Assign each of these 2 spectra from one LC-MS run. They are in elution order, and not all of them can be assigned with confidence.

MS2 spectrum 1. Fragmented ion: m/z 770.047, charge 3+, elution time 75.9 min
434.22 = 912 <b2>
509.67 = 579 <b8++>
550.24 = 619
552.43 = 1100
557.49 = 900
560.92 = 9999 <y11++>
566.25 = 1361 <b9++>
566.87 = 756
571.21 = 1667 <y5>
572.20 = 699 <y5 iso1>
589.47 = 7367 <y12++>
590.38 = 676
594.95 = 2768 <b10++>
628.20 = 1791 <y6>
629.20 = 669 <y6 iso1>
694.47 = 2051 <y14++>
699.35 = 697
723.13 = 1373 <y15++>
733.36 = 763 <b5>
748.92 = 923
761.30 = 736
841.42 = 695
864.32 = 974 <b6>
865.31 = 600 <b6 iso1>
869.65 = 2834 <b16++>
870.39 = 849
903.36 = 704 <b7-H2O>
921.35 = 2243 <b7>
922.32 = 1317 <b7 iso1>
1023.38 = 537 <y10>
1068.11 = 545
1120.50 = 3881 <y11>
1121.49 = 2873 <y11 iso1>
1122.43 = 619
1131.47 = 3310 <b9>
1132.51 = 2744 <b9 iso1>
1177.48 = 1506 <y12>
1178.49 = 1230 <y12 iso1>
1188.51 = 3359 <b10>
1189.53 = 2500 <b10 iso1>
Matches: {"(tmt)-GFP(ox)GEMGPIGPP(ox)GPQGPP(ox)GER": "30%"}

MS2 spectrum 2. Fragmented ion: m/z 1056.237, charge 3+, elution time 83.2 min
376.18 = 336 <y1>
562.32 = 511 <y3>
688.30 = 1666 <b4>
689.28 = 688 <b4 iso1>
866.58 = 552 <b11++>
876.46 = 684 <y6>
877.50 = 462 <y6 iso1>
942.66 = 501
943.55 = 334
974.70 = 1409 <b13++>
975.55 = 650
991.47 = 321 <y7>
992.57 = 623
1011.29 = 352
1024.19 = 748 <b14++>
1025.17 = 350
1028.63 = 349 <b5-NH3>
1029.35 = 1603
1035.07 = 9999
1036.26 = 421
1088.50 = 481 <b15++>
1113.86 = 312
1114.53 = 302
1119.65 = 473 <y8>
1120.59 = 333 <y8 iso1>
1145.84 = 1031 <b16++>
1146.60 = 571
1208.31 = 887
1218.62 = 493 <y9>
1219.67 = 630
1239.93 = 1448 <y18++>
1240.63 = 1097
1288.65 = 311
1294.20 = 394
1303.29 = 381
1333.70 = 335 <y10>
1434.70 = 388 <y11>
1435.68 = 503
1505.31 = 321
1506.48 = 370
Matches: {"(tmt)-TEIDK(tmt)PSQM(ox)QVTDVQDNSISVK(tmt) isolated at M+1": "85%"}

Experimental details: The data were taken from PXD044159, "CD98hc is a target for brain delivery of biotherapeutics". Derived from Homo sapiens. Brain capillaries lysed in DDM buffer, sonicated, reduced/alkylated, TCA-precipitated, LysC/trypsin digested, TMT 10-plex labelled, pooled, high-pH reversed-phase fractionated into 8 fractions; LC-MS2/MS3 on Orbitrap Fusion. The proteins were cleaved with trypsin. MS/MS on Orbitrap Fusion, fragmentation by CID. The fragment scans are low resolution (about ±0.5 m/z).